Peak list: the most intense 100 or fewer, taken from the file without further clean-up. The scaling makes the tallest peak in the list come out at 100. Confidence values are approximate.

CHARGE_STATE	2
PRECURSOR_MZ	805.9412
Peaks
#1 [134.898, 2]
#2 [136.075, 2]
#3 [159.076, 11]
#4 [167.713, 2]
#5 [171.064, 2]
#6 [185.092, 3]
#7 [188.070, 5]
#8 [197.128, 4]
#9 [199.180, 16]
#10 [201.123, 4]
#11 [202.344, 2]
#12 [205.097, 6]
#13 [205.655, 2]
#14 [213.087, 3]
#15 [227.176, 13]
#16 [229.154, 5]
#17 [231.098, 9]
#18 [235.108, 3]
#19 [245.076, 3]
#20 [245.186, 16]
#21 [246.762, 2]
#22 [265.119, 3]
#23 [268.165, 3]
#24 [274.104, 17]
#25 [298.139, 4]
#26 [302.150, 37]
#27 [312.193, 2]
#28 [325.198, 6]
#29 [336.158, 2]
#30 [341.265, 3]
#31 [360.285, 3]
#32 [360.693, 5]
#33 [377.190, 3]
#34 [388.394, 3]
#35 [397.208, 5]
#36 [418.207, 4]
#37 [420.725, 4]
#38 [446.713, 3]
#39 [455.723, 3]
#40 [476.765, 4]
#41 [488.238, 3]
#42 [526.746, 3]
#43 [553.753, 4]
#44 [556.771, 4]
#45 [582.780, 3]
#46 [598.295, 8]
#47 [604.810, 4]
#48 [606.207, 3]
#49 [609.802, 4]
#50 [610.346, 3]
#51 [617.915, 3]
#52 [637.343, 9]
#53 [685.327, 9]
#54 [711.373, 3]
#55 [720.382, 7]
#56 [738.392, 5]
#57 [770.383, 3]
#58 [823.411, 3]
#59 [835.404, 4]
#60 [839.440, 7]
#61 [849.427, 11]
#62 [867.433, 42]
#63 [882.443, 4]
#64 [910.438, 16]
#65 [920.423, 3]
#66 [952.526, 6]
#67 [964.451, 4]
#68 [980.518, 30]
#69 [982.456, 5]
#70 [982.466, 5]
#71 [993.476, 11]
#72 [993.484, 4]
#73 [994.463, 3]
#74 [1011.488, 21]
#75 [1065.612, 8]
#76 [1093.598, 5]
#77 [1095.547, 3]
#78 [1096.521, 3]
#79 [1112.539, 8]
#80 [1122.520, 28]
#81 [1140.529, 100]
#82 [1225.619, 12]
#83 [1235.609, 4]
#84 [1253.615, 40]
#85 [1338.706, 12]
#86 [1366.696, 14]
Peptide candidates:
- SADPARSPQTEIILL (prob. 99%)
Mods: none; Precursor error: +0.2 ppm; Backbone bonds with an ion: 9 of 14; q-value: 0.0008; Source protein: FErroChelatase-Like (fecl-1, G5EBW5); Location: 21-35; Precursor neutral mass: 1609.868 Da; Order not fixed by the main ion series: S1-A2, P4-R6, P8-Q9
Fragment annotation:
  1140.529 b11
  1253.615 b12
  1122.520 b11-H2O
  1011.488 b10
  274.104 b3
  910.438 b9
  245.186 y2
  1366.696 b13
  227.176 y2-H2O
  1225.619 a12
  1338.706 a13
  159.076 b2
  993.476 b10-H2O
  637.343 PARSPQ internal
  685.327 b7
  231.098 TE internal
  1112.539 a11
  598.295 b6
  325.198 PAR internal
  882.443 a9
  1235.609 b12-H2O
  455.723 b9^2
  446.713 b9-H2O^2
  994.463 b10-NH3
  213.087 DP internal
  185.092 SP internal

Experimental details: The sample is from Caenorhabditis elegans. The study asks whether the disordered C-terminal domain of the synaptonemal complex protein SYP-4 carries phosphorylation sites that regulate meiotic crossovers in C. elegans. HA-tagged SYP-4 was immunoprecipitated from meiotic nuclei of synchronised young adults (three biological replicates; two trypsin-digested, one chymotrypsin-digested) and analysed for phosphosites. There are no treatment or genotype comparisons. Recorded for this sample: strain: syp-4::ha(ie29); gfp::cosa-1(meIs8); genotype: HA-tagged SYP-4, GFP-tagged COSA-1; material: meiotic nuclei from germline; time: young adult (48 hours after L1); medium: peptone-enriched nematode growth medium with E. coli OP50; treatment: bait: anti-HA antibody (SYP-4::HA); extract: anti-HA immunoprecipitation, in-gel digestion. Digestion was done with chymotrypsin.